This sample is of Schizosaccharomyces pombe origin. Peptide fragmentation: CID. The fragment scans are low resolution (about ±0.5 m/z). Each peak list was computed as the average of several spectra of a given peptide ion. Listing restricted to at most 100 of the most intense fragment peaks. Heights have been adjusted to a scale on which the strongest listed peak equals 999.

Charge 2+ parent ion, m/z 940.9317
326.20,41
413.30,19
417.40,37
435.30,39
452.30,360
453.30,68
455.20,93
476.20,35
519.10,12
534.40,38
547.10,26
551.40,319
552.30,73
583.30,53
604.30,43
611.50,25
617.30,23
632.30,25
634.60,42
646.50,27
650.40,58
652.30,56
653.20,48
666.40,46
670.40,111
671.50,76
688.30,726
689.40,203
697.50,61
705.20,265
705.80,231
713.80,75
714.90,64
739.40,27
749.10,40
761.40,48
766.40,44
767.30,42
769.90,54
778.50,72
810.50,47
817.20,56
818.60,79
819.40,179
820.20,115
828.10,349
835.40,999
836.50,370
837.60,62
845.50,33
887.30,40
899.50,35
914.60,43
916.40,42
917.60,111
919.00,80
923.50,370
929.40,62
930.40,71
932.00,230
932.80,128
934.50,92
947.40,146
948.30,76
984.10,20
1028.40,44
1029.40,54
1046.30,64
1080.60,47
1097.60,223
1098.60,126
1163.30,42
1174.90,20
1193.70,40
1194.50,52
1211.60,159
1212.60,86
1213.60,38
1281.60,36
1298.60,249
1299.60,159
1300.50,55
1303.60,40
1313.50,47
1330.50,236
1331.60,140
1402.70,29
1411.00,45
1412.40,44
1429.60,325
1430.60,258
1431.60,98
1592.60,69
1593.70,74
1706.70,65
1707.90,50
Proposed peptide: Q(pyro)DVEQSNYVFHVYNR (99%)
Mods: cyclisation to pyroglutamate on Q1
Chemical formula: C84H117N23O27
Calculated monoisotopic mass: 1879.8489 Da
Stretches of unproven order: Q1-D2
Peak annotations: [(326.20, "b3"), (435.30, "y3-NH3"), (452.30, "y3"), (453.30, "y3 isotope"), (455.20, "b4"), (551.40, "y4"), (552.30, "y4 isotope"), (583.30, "b5"), (652.30, "b6-H2O"), (670.40, "b6 or y5-H2O"), (688.30, "y5"), (689.40, "y5 isotope"), (766.40, "b7-H2O"), (778.50, "y12 2+"), (828.10, "y13 2+"), (835.40, "y6"), (836.50, "y6 isotope"), (929.40, "b8-H2O"), (930.40, "b8-NH3"), (932.00, "parent-H2O 2+"), (934.50, "y7"), (947.40, "b8"), (948.30, "b8 isotope"), (1028.40, "b9-H2O"), (1029.40, "b9-NH3"), (1046.30, "b9"), (1080.60, "y8-NH3"), (1097.60, "y8"), (1098.60, "y8 isotope"), (1194.50, "y9-NH3"), (1211.60, "y9"), (1212.60, "y9 isotope"), (1281.60, "y10-NH3"), (1298.60, "y10"), (1299.60, "y10 isotope"), (1313.50, "b11-NH3"), (1330.50, "b11"), (1331.60, "b11 isotope"), (1429.60, "b12"), (1430.60, "b12 isotope"), (1592.60, "b13"), (1593.70, "b13 isotope"), (1706.70, "b14")]